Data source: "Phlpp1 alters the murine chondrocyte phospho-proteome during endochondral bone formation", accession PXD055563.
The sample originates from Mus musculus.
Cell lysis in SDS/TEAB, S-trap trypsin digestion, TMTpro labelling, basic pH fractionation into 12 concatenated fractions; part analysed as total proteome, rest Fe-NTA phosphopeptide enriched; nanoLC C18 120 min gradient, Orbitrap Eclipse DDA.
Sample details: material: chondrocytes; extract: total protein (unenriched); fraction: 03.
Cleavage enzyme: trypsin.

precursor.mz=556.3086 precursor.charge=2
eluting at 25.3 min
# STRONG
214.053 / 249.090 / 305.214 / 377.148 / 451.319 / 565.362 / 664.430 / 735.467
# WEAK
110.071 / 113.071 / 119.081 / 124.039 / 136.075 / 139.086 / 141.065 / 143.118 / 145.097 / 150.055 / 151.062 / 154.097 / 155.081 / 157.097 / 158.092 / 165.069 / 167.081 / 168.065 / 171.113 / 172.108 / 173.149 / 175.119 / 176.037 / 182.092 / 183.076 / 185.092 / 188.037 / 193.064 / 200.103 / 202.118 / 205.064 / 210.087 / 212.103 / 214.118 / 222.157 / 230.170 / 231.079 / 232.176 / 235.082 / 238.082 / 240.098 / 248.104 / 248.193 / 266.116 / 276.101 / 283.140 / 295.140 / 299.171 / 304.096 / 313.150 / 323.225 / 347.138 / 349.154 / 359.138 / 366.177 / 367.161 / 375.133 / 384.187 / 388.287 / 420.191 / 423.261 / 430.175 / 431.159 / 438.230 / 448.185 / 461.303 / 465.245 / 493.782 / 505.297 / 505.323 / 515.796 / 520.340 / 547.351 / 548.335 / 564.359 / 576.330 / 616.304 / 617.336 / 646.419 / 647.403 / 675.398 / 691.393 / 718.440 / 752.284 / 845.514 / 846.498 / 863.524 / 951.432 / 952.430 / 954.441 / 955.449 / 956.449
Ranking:
1. TM(+15.99)QAVNK(+304.21), very strong, 99%
PTMs: oxidation on M2 and a TMTpro tag on K7
Monoisotopic mass: 1110.6028 Da
Precursor error: -0.1 ppm
Intensity explained: 60%
Bonds covered: 5 of 6
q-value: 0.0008
Protein: Charged multivesicular body protein 2b (Chmp2b, Q8BJF9)
Location: 108-114
Observed mass: 1110.603 Da
Annotated peaks:
451.319 → y1
565.362 → y2
664.430 → y3
735.467 → y4
863.524 → y5
249.090 → b2
377.148 → b3
448.185 → b4
547.351 → y2-H2O
548.335 → y2-NH3
646.419 → y3-H2O
647.403 → y3-NH3
718.440 → y4-NH3
846.498 → y5-NH3
185.092 → b2-CH4SO
231.079 → b2-H2O
313.150 → b3-CH4SO
359.138 → b3-H2O
384.187 → b4-CH4SO
430.175 → b4-H2O
431.159 → b4-NH3
349.154 → a3
420.191 → a4
143.118 → int AV-CO
171.113 → int AV
172.108 → int QA-CO
200.103 → int QA
214.118 → int VN
248.104 → int M(+15.99)Q-CO
276.101 → int M(+15.99)Q
299.171 → int QAV
347.138 → int M(+15.99)QA
305.214 → tag ion